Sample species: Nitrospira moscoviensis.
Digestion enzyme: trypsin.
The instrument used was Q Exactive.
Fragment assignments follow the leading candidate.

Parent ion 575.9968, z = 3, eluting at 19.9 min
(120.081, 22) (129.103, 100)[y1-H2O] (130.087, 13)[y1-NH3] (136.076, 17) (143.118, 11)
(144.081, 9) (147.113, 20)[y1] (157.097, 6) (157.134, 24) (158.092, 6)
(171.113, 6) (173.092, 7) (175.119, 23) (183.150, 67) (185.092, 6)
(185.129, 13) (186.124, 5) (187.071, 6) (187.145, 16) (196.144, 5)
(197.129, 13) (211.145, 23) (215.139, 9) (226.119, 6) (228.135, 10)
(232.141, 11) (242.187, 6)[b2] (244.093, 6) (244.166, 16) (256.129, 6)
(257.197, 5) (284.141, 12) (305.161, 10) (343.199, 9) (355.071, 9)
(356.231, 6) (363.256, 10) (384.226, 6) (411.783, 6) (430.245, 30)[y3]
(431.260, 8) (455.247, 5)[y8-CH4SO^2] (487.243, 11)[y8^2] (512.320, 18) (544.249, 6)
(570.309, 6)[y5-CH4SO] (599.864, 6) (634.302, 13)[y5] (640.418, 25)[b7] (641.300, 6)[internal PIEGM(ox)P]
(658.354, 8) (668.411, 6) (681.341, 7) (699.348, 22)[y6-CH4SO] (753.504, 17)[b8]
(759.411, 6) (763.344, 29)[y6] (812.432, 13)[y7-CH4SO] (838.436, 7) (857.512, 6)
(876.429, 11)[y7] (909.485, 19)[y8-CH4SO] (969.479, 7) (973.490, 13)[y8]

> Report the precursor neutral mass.
With 1.00728 as the proton mass, (m/z − 1.00728) × 3 = 1724.969 Da.

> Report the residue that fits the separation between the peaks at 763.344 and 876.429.
The difference is 113.085, which corresponds to leucine or isoleucine (L/I), residue mass 113.084.

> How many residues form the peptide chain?
Its length is 16 residues.

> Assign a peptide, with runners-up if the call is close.
1. IKKGGVGLPIEGM(ox)PWK (prob. 99%)